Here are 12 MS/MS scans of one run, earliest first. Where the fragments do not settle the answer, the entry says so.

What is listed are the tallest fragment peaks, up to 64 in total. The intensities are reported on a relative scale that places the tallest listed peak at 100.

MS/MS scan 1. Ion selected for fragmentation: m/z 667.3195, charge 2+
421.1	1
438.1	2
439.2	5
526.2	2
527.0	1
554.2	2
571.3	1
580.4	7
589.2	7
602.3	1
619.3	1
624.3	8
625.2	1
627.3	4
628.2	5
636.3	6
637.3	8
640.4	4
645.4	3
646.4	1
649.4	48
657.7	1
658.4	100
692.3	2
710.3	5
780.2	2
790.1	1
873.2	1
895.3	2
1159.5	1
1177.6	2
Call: [+229.1629]-GEADRDTYR and a sodium ion in place of a proton (+21.982 Da), position not fixed by the fragments 90%
Explained peaks: 439.2 -> y3; 554.2 -> y4; 710.3 -> y5; 438.1 -> b2; 624.3 -> b4; 580.4 -> b8^2; 658.4 -> prec-H2O^2; 625.2 -> b4 13C

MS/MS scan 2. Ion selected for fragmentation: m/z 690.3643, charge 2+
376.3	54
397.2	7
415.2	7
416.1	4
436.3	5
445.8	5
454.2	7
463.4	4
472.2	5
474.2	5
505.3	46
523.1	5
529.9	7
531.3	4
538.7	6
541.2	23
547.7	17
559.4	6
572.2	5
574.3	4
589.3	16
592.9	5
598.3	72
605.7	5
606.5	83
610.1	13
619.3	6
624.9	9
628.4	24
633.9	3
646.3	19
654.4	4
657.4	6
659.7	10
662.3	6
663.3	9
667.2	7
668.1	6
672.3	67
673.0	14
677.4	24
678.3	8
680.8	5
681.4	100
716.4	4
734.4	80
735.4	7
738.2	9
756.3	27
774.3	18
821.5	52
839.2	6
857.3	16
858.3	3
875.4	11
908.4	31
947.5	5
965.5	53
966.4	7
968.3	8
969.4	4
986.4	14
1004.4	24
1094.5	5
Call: LATEGSSGATEK[+229.1629] 99%
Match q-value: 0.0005; Order not fixed by the main ion series: none
Explained peaks: 376.3 -> y1; 505.3 -> y2; 606.5 -> y3; 677.4 -> y4; 734.4 -> y5; 821.5 -> y6; 908.4 -> y7; 965.5 -> y8; 1094.5 -> y9; 547.7 -> y9^2; 598.3 -> y10^2; 633.9 -> y11^2; 415.2 -> b4; 472.2 -> b5; 559.4 -> b6; 646.3 -> b7; 774.3 -> b9; 875.4 -> b10; 1004.4 -> b11; 716.4 -> y5-H2O; 947.5 -> y8-H2O; 624.9 -> y11-H2O^2; 397.2 -> b4-H2O; 454.2 -> b5-H2O; 541.2 -> b6-H2O; 756.3 -> b9-H2O; 857.3 -> b10-H2O; 986.4 -> b11-H2O; 531.3 -> a6; 589.3 -> y3-NH3 or y10-H2O^2; 681.4 -> prec-H2O^2; 678.3 -> y4 13C; 735.4 -> y5 13C; 858.3 -> b10-H2O 13C; 966.4 -> y8 13C

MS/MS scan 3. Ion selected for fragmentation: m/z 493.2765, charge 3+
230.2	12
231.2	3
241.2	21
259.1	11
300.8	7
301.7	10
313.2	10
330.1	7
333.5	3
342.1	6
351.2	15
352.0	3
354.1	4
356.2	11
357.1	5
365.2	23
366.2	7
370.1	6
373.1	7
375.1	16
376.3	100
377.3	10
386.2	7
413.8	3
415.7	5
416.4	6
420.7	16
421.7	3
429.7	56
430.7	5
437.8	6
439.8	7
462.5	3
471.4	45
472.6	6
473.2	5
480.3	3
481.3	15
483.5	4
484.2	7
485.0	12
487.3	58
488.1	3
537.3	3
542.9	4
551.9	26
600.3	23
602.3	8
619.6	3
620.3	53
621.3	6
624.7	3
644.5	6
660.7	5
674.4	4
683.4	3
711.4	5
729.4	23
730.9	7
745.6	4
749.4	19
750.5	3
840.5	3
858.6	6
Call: [+229.1629]-M[+15.9949]C[+57.0215]LVEIE[-18.0106]K[+229.1629] 90%
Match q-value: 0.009; Order not fixed by the main ion series: M1-C2, L3-V4
Explained peaks: 376.3 -> y1; 487.3 -> y2; 600.3 -> y3; 729.4 -> y4; 365.2 -> y4^2; 471.4 -> y6^2; 537.3 -> b2; 749.4 -> b4; 375.1 -> b4^2; 551.9 -> b7^2; 356.2 -> y4-H2O^2; 377.3 -> y1 13C; 750.5 -> b4 13C

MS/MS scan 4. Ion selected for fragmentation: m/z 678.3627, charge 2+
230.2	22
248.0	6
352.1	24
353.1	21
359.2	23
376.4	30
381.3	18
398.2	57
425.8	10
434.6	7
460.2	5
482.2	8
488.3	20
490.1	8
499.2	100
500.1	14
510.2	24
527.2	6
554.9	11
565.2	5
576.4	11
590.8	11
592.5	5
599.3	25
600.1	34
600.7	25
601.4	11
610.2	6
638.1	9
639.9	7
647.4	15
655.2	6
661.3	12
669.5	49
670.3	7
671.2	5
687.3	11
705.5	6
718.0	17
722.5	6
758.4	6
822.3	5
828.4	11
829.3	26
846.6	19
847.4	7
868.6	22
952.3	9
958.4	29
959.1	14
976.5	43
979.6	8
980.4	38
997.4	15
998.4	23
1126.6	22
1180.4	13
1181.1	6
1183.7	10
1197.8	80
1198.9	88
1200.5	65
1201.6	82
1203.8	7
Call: [+229.1629]-EEQAAAEK[+229.1629] with a sodium ion in place of a proton (+21.982 Da); the site is not settled 90%
Explained peaks: 376.4 -> y1; 527.2 -> y2; 868.6 -> y6; 434.6 -> y6^2; 997.4 -> y7; 499.2 -> y7^2; 359.2 -> b1; 488.3 -> b2; 687.3 -> b4; 758.4 -> b5; 829.3 -> b6; 980.4 -> b7; 510.2 -> y2-NH3; 722.5 -> y5-H2O; 979.6 -> y7-H2O; 599.3 -> b3-NH3; 460.2 -> a2

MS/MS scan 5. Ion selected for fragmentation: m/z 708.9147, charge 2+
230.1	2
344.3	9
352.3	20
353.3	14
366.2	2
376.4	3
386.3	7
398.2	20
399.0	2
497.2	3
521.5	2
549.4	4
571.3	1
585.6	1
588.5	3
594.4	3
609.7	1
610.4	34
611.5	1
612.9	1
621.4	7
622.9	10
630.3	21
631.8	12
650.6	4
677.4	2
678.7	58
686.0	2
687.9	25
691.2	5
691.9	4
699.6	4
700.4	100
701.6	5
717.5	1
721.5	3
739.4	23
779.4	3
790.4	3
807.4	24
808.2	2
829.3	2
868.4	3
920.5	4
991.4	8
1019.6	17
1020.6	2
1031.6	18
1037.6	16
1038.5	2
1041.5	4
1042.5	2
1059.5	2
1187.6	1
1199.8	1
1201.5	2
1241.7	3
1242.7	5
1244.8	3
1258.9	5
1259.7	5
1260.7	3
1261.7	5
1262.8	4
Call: no reliable match

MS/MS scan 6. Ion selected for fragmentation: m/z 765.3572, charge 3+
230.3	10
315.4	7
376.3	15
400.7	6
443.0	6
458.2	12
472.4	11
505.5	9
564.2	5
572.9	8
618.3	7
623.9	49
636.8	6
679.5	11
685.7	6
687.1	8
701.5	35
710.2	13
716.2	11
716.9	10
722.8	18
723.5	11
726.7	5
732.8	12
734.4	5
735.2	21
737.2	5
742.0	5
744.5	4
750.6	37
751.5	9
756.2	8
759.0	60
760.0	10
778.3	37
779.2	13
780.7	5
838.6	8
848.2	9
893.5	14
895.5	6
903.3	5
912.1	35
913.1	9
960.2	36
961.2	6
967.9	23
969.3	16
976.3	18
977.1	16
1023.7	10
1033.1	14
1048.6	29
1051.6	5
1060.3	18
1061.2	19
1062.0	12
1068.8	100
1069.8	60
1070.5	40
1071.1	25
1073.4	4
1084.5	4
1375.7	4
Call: no confident match

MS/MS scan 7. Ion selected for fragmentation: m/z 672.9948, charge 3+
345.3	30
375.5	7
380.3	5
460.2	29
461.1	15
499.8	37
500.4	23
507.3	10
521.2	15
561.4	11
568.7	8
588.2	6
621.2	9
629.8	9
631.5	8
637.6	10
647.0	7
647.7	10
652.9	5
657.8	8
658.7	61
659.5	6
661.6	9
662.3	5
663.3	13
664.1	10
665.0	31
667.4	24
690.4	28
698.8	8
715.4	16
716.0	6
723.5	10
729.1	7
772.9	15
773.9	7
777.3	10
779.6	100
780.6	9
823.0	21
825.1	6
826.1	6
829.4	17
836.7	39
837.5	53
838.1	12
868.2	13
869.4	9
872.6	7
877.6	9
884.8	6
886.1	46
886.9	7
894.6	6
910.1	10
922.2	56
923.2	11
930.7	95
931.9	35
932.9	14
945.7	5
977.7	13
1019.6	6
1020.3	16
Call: no reliable match

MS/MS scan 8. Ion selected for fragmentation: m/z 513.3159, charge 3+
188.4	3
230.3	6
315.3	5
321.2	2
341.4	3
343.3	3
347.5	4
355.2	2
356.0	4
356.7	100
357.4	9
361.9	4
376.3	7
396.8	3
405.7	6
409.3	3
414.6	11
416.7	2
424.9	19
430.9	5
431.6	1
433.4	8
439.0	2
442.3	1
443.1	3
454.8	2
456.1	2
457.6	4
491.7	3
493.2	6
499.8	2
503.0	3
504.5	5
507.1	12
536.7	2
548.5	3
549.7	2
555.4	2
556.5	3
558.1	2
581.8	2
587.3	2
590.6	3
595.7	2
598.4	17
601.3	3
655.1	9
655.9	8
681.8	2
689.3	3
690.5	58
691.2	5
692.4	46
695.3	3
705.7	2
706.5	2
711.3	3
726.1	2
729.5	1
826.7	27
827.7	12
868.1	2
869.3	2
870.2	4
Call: no peptide assigned

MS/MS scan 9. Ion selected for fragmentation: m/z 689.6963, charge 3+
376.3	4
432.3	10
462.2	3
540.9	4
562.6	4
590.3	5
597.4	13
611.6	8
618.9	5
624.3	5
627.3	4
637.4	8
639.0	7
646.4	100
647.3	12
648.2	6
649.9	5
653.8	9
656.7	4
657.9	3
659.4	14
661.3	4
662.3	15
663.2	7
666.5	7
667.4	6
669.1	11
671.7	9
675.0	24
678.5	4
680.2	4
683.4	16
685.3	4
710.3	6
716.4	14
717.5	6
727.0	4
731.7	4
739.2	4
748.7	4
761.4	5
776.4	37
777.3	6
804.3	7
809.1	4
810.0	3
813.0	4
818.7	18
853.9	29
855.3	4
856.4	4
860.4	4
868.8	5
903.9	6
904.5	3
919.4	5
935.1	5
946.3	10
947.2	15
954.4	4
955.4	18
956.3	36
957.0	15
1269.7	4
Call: [+229.1629]-TMQGEGPQLLLSEAVSR, carrying a sodium ion in place of a proton (+21.982 Da) at an undetermined site 40%; else other 60%
Explained peaks: 432.3 -> y4; 761.4 -> y7; 1269.7 -> y12; 462.2 -> b2; 590.3 -> b3; 855.3 -> b6; 540.9 -> b8^2; 597.4 -> b9^2; 653.8 -> b10^2; 818.7 -> b13^2; 853.9 -> b14^2; 947.2 -> b16^2

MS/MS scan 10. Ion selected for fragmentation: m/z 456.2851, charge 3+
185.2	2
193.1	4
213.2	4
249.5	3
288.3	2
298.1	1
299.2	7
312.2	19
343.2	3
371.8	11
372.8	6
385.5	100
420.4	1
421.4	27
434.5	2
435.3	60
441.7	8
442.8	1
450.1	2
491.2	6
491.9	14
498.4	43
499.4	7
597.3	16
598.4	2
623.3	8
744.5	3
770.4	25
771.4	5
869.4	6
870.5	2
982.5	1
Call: [+229.1629]-GVPT[-18.0106]GFVLPIR 85%; else other 15%
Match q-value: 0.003; Taxon: Mus musculus; Order not fixed by the main ion series: G1-V2, P3-G5, I10-R11
Explained peaks: 288.3 -> y2; 193.1 -> y3^2; 498.4 -> y4; 597.3 -> y5; 299.2 -> y5^2; 744.5 -> y6; 491.2 -> y9^2; 623.3 -> b5; 312.2 -> b5^2; 770.4 -> b6; 869.4 -> b7; 435.3 -> b7^2; 982.5 -> b8; 385.5 -> b6^2 or y3; 499.4 -> y4 13C; 598.4 -> y5 13C; 771.4 -> b6 13C; 870.5 -> b7 13C

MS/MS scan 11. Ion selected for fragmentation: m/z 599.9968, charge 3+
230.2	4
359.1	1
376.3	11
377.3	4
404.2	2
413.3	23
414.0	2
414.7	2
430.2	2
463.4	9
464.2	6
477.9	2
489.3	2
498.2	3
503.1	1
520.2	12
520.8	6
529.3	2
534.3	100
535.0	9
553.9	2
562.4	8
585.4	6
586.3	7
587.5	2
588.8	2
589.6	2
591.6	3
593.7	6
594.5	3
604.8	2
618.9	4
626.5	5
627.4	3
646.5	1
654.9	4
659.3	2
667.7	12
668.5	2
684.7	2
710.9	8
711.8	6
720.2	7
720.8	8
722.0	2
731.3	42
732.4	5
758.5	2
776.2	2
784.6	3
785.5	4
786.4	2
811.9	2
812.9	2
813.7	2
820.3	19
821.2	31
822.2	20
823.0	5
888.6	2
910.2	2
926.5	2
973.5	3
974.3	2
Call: unidentified

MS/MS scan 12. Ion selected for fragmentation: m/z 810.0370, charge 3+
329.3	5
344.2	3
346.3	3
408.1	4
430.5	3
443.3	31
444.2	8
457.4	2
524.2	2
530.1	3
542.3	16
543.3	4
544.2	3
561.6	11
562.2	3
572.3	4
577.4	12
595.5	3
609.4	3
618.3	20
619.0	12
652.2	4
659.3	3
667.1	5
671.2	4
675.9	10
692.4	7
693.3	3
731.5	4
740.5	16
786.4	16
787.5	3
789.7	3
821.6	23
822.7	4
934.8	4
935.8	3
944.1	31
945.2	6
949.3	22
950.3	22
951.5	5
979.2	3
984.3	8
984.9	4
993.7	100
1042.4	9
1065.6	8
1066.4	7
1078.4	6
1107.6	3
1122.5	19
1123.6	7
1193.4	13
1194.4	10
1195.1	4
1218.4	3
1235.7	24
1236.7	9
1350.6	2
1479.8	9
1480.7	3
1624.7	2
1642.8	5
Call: [+229.1629]-VTFDEEN[+0.9840]GLDEYDEVPMPV 70%; else other 30%
Explained peaks: 346.3 -> y3; 443.3 -> y4; 542.3 -> y5; 671.2 -> y6; 786.4 -> y7; 949.3 -> y8; 1078.4 -> y9; 1193.4 -> y10; 329.3 -> b1; 430.5 -> b2; 577.4 -> b3; 692.4 -> b4; 1065.6 -> b7; 1122.5 -> b8; 1235.7 -> b9; 618.3 -> b9^2; 1350.6 -> b10; 675.9 -> b10^2; 1479.8 -> b11; 740.5 -> b11^2; 1642.8 -> b12; 944.1 -> b14^2; 993.7 -> b15^2; 1042.4 -> b16^2; 1107.6 -> b17^2; 609.4 -> b9-H2O^2; 1624.7 -> b12-H2O; 821.6 -> b5 or b12^2; 444.2 -> y4 13C; 543.3 -> y5 13C; 693.3 -> b4 13C; 787.5 -> y7 13C; 1123.6 -> b8 13C; 1194.4 -> y10 13C; 1236.7 -> b9 13C; 1480.7 -> b11 13C

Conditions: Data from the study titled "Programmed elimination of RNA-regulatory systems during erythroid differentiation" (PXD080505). Species listed for the study: Homo sapiens and Mus musculus. Sorted reticulocytes lysed in urea, reduced/alkylated, chloroform-methanol precipitated, Trypsin/LysC digested, TMT labeled, pooled, basic pH reversed-phase fractionated (12 fractions), nanoLC on Accucore C18, Orbitrap Lumos/Ascend with FAIMS in SPS-MS3 mode. Sample conditions: material: sorted blood reticulocytes; method: TMT multiplexed, SPS-MS3 with FAIMS; fraction: BPRP fraction 04. Cleaved with trypsin. The fragmentation method was CID. MS2 resolution: low (0.5 m/z tolerance).